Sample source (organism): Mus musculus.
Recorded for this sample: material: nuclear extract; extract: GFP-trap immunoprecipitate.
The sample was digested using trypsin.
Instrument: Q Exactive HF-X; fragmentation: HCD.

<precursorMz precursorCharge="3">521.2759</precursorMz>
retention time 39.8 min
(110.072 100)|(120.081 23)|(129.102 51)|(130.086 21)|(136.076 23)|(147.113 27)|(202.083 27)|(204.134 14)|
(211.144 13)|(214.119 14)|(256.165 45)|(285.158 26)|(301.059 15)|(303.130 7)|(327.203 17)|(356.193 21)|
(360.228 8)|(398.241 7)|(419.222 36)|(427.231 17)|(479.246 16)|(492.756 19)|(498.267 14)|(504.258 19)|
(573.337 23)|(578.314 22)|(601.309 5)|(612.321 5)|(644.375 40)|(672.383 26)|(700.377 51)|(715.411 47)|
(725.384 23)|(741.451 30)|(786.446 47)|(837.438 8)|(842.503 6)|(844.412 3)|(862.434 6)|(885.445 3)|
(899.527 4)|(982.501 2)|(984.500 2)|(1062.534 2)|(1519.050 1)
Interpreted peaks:
| m/z | ion |
|---|---|
| 147.113 | y1 +K |
| 479.246 | y5 |
| 578.314 | y6 +V |
| 725.384 | y7 +F |
| 862.434 | y8 +H |
| 504.258 | b4 |
| 601.309 | b5 +P |
| 700.377 | b6 +V |
| 837.438 | b7 +H |
| 419.222 | b7++ |
| 984.500 | b8 +F |
| 492.756 | b8++ |
| 129.102 | y1-H2O |
| 130.086 | y1-NH3 |
| 612.321 | b11-H2O++ |
| 672.383 | a6 |
| 110.072 | H immonium |
| 120.081 | F immonium |
Top candidate: ARFEPVHFVASSSK
How sure: confident
Mods: none; Explained intensity: 49%; Backbone bonds with an ion: 7 of 13; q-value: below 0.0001; From protein: NF-kappa-B-repressing factor (Nkrf, Q8BY02); Organism: Mus musculus; Order not fixed by the main ion series: A1-E4, A10-S13
Probable second peptide in the scan: AAIAAAAAAAAAK (2+), giving b3 256.165, b4 327.203, b5 398.241, y7 573.337, y8 644.375, y9 715.411, y10 786.446, y11 899.527